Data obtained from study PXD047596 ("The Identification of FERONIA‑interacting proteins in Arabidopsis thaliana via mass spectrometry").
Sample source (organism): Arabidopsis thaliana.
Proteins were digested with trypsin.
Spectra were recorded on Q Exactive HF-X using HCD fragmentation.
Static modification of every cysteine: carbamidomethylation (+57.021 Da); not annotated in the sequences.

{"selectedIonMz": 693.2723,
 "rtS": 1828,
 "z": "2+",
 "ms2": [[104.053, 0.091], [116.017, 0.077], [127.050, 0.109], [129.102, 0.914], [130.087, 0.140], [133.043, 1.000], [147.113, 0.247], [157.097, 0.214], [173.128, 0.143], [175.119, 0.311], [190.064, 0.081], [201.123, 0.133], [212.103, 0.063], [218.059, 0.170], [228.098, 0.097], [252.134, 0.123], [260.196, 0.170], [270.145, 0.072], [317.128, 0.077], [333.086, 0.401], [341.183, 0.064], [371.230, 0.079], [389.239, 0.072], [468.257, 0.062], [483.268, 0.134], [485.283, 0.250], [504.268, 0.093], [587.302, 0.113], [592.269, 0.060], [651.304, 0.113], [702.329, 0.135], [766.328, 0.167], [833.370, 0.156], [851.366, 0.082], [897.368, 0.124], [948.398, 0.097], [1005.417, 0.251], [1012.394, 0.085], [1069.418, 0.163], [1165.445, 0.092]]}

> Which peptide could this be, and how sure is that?
GVCGDMDM(ox)DEIK (confidence 99%)

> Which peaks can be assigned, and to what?
104.053 -> Imm-M; 129.102 -> a2; 130.087 -> y1-NH3; 133.043 -> Imm-C(cam); 147.113 -> y1; 157.097 -> b2; 260.196 -> y2; 317.128 -> b3; 333.086 -> int. CGD; 371.230 -> y3-H2O; 389.239 -> y3; 504.268 -> y4; 587.302 -> y5-CH4SO; 651.304 -> y5; 702.329 -> y6-CH4SO; 766.328 -> y6; 833.370 -> y7-CH4SO; 897.368 -> y7; 948.398 -> y8-CH4SO; 1005.417 -> y9-CH4SO; 1012.394 -> y8; 1069.418 -> y9; 1165.445 -> y10-CH4SO

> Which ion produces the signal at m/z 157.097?
For m/z 157.097, the assignment is b2: the first 2 residues (GV), charge 1+.